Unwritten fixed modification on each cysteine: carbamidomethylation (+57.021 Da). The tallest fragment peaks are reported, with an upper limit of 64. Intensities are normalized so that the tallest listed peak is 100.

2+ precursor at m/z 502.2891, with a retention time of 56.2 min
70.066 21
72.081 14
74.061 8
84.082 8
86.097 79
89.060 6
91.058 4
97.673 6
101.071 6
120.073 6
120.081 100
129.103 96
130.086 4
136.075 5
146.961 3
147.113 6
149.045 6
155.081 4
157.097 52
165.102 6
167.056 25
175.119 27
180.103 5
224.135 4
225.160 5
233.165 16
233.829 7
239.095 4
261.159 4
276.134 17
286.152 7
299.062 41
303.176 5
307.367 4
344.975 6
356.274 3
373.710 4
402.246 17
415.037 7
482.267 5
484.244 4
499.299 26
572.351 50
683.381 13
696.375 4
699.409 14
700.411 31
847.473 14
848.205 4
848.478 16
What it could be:
- [Carbamyl]-IFQAVVQR, 0.99
Modifications: carbamylation on the N-terminus | Elemental formula: C45H74N14O12 | Share of listed intensity explained: 64% | Source protein: Long-chain fatty acid transport protein 1 (SLC27A1, Q6PCB7)
Peak identities:
70.066 21 ?
72.081 14 immonium V
74.061 8 ?
84.082 8 ?
86.097 79 immonium L/I
89.060 6 ?
91.058 4 ?
97.673 6 ?
101.071 6 immonium Q
120.073 6 ?
120.081 100 immonium F
129.103 96 a1
130.086 4 ?
136.075 5 ?
146.961 3 ?
147.113 6 ?
149.045 6 ?
155.081 4 ?
157.097 52 b1
165.102 6 ?
167.056 25 ?
175.119 27 y1
180.103 5 ?
224.135 4 ?
225.160 5 ?
233.165 16 ?
233.829 7 ?
239.095 4 ?
261.159 4 ?
276.134 17 internal-FQ
286.152 7 b2-H2O
299.062 41 ?
303.176 5 y2
307.367 4 ?
344.975 6 ?
356.274 3 ?
373.710 4 ?
402.246 17 y3
415.037 7 ?
482.267 5 ?
484.244 4 ?
499.299 26 ?
572.351 50 y5
683.381 13 b6-H2O
696.375 4 ?
699.409 14 ?
700.411 31 y6
847.473 14 y7
848.205 4 ?
848.478 16 ?

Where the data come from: The sample originates from Homo sapiens. Recorded for this sample: material: lung tissue; clinical group: lung squamous cell carcinoma tumor; method: label-free LC-MS/MS, Q Exactive, basic reversed-phase fractionation; fraction: bRPLC fraction 06. Digest: trypsin. The experiment used HCD for fragmentation.